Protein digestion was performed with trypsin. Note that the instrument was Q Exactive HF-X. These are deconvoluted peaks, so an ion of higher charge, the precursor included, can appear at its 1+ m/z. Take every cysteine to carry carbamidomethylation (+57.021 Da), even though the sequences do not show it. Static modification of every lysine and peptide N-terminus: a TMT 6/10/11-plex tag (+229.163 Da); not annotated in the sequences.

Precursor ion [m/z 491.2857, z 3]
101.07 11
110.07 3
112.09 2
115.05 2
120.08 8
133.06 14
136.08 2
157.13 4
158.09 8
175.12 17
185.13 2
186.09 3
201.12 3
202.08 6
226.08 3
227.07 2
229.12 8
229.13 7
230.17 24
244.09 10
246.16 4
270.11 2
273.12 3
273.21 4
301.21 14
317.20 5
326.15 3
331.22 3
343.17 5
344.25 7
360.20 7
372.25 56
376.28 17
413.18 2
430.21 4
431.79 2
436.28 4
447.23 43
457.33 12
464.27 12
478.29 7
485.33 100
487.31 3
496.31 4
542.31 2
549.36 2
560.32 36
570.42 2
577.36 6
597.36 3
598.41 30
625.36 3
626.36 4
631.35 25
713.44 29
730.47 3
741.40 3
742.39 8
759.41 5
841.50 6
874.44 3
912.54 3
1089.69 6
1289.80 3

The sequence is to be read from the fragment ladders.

Given a precursor m/z of 491.2857 and a charge of 3+, the neutral mass equals 1470.835 Da.

y ions read from the C-terminal end; the starting point is water plus a proton (19.018):
y1 175.12: +156.10 = R
y2 246.16: +71.04 = A
y3 360.20: +114.04 = N
y4 447.23: +87.03 = S
y5 560.32: +113.09 = L/I
y6 631.35: +71.03 = A
y7 759.41: +128.06 = Q
y8 874.44: +115.03 = D
Remaining mass between the last y ion and MH+: 597.40 = a gap (residues unknown)

b ladder (N-terminus first), start = proton (1.007):
b1 301.21: +300.20 = A with the terminal +229.16
b2 372.25: +71.04 = A
b3 485.33: +113.08 = L/I
b4 598.41: +113.08 = L/I
b5 713.44: +115.03 = D
b6 841.50: +128.06 = Q
b7 912.54: +71.04 = A

The assignment is AALLDQALSNAR, and calculation gives its mass as 1470.836 Da. Telling L from I takes more than these masses.

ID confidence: 99%
Peak labels: b3+ 485.33, b2+ 372.25, y4+ 447.23, y5+ 560.32, b4+ 598.41, b5+ 713.44, y6+ 631.35, intact tag 230.17, y1+ 175.12, b1+ 301.21, a3+ 457.33, Imm-Q 101.07, int(DQ) 244.09, y7-NH3+ 742.39, int(LD) 229.12, y1-NH3+ 158.09, a2+ 344.25, y3+ 360.20, y2-NH3+ 229.13, int(SN) 202.08, b6+ 841.50, y3-NH3+ 343.17, y7+ 759.41, y4-NH3+ 430.21, a1+ 273.21, y2+ 246.16, int(AL-CO) 157.13, int(SNA) 273.12, int(LS) 201.12, y7-H2O+ 741.40, int(NA) 186.09, y8+ 874.44, b7+ 912.54, Imm-R-NH3 112.09, int(AL) 185.13, a4+ 570.42, y5-H2O+ 542.31